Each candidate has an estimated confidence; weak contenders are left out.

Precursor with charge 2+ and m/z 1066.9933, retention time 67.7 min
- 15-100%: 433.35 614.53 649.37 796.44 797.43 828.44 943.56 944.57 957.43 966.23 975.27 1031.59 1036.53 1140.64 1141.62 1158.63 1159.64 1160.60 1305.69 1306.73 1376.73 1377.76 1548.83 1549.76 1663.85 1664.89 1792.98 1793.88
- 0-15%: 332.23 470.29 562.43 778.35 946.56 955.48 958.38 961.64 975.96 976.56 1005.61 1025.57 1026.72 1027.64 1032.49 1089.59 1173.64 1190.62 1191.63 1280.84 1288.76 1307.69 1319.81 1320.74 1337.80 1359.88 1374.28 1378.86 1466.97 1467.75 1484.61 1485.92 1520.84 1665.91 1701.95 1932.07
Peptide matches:
1. AIGVEDD[+57.0215]AFNTFFSETGAGK [0.75]
2. AIGVED[+57.0215]DAFNTFFSETGAGK [0.10]
Ions assigned, assuming the first: 332.23 [y4], 433.35 [y5], 470.29 [b5], 562.43 [y6], 649.37 [y7], 778.35 [y8-H2O], 796.44 [y8], 797.43 [y8+i], 828.44 [b8], 943.56 [y9], 944.57 [y9+i], 946.56 [y17²⁺], 957.43 [b9-H2O], 958.38 [b9-H2O+i], 975.27 [y18²⁺], 1031.59 [y19²⁺], 1089.59 [b10], 1140.64 [y11-H2O], 1141.62 [y11-NH3], 1158.63 [y11], 1159.64 [y11+i], 1173.64 [b11-NH3], 1190.62 [b11], 1191.63 [b11+i], 1288.76 [y12-NH3], 1305.69 [y12], 1306.73 [y12+i], 1320.74 [b12-NH3], 1337.80 [b12], 1376.73 [y13], 1377.76 [y13+i], 1467.75 [b13-NH3], 1484.61 [b13], 1548.83 [y14], 1549.76 [y14+i], 1663.85 [y15], 1664.89 [y15+i], 1792.98 [y16], 1793.88 [y16+i]

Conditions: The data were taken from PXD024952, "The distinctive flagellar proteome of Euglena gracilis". Species sampled: Euglena gracilis. Sample details: strain: Z1; medium: Hutner's medium; material: flagellar fraction. Protein digestion was performed with trypsin. Instrument = LTQ Orbitrap Velos; fragmentation = CID. Low-resolution MS/MS; allow 0.5 m/z on fragment masses.